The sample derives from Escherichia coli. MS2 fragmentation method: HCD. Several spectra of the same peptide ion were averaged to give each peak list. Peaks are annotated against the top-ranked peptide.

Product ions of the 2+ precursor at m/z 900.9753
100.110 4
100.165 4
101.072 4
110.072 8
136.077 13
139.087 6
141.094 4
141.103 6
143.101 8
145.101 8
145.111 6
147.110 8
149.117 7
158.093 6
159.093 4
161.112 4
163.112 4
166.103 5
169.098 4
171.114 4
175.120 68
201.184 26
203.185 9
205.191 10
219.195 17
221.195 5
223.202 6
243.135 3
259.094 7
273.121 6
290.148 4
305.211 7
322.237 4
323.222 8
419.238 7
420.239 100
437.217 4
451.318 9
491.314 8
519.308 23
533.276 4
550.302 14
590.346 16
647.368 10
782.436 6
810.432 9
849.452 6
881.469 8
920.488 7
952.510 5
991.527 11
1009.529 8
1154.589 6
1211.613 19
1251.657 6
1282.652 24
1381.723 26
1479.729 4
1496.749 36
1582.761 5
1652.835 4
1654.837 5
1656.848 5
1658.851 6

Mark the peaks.
y1 (175.120), y2 (290.148), y3 (437.217), y4 (550.302), y7 (849.452), y8 (920.488), y9 (991.527), y10 (1154.589), y11 (1211.613), y12 (1282.652), y13 (1381.723), b1 (420.239), b2 (519.308), b3 (590.346), b4 (647.368), b5 (810.432), b6 (881.469), b7 (952.510), b8 (1009.529), b10 (1251.657), y1-NH3 (158.093), y2-NH3 (273.121), y4-NH3 (533.276), a2 (491.314), a5 (782.436), int(VA) (171.114), int(LE) (243.135), immonium Y (136.077), cleaved tag (305.211)

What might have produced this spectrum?
[iTRAQ8plex]-DVAGYAAGLELFDR
Estimated probability: 0.99
Competing matches: none close

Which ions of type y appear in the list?
y1, y2, y3, y4, y7, y8, y9, y10, y11, y12 and y13.

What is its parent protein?
Phosphopentomutase (deoB, P0A6K6), residues 314 to 327.

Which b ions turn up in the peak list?
b1, b2, b3, b4, b5, b6, b7, b8 and b10.